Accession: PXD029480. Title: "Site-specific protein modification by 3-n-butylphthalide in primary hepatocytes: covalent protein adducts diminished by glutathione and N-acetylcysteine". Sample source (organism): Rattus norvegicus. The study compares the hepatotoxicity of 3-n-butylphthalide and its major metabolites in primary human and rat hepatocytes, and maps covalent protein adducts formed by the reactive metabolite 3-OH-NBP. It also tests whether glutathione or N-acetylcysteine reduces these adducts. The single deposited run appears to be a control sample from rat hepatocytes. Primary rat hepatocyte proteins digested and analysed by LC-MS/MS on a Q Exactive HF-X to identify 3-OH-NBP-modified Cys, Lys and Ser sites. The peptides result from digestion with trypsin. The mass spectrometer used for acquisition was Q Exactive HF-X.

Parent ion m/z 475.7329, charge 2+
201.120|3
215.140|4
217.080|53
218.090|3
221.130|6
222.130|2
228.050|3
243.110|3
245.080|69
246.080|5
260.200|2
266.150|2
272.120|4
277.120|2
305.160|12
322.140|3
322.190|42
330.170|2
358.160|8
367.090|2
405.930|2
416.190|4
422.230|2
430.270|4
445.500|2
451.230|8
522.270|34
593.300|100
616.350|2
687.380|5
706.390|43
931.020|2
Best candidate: DEIAAEFR (almost certain, 99%)
Modifications: none
Chemical formula: C41H63N11O15
Calculated monoisotopic mass: 949.4505 Da
Error: +0.8 ppm
Explained intensity: 85%
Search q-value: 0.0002
Observed mass: 949.451 Da
Order not fixed by the main ion series: D1-E2, F7-R8
Assignments:
322.190 y2+
451.230 y3+
522.270 y4+
593.300 y5+
706.390 y6+
245.080 b2+
358.160 b3+
305.160 y2-NH3+
217.080 a2+
330.170 a3+
277.120 EF internal